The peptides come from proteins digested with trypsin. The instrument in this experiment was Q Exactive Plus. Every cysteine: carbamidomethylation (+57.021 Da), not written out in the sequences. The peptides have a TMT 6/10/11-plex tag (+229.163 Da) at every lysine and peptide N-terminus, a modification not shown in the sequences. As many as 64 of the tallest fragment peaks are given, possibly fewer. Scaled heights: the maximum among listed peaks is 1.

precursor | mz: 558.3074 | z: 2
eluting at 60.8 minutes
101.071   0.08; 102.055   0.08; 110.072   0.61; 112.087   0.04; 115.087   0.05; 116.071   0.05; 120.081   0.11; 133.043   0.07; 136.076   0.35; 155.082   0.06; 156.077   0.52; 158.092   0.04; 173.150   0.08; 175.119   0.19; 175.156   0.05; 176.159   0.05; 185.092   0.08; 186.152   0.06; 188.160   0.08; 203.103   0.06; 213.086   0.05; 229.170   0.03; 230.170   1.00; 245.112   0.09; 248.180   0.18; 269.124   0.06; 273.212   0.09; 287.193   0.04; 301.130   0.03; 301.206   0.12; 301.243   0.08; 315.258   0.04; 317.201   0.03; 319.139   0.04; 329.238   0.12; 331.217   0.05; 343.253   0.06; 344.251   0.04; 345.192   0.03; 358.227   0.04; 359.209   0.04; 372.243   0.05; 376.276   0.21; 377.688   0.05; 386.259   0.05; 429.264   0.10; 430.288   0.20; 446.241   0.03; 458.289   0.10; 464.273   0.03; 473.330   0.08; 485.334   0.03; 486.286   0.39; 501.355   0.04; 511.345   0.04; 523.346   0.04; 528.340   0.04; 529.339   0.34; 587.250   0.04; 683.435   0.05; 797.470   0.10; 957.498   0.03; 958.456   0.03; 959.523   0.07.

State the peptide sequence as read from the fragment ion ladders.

Neutral mass 1114.600 Da (precursor m/z 558.3074, 2+).

y series | from C-terminus | start H2O + H+ (19.018):
y1 156.077: +137.059 = H
y2 319.139: +163.062 = Y
y? 587.250: +268.111 = tentatively H + M, order unknown
Going from the last y ion to the whole peptide (MH+): 528.36 = an unresolved gap

b ladder from the N-terminus, baseline proton = 1.007:
b1 329.238: +328.231 = V with the terminal +229.16
b2 430.288: +101.050 = T
b? 683.435: +253.147 = tentatively P + R, order unknown
b? 797.470: +114.035 = N
Mass difference, last b ion to MH+ minus H2O: 300.13 = tentatively H + Y, or N + W, order unknown

Between the cleavages of b 430.288 and y 587.250, by the precursor mass: 99.08 = V
Between the cleavages of b 683.435 and y 587.250, by the precursor mass: 154.07 = tentatively G + P, order unknown

Reading, N- to C-terminus: VTV{154.07}NYH (unresolved stretches are given as masses).

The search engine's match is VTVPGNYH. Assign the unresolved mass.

154.07 = PG (calculated 154.074)
Peptide mass: 1114.597 Da (calculated).

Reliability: 99%
Annotated peaks:
- 110.07: immonium H
- 136.08: immonium Y
- 156.08: y1+
- 230.17: cleaved tag
- 269.12: internal PGN
- 301.13: y2-H2O+
- 301.24: a1+
- 319.14: y2+
- 329.24: b1+
- 430.29: b2+
- 501.36: a3+
- 511.35: b3-H2O+
- 587.25: y5+
- 683.44: b5+
- 797.47: b6+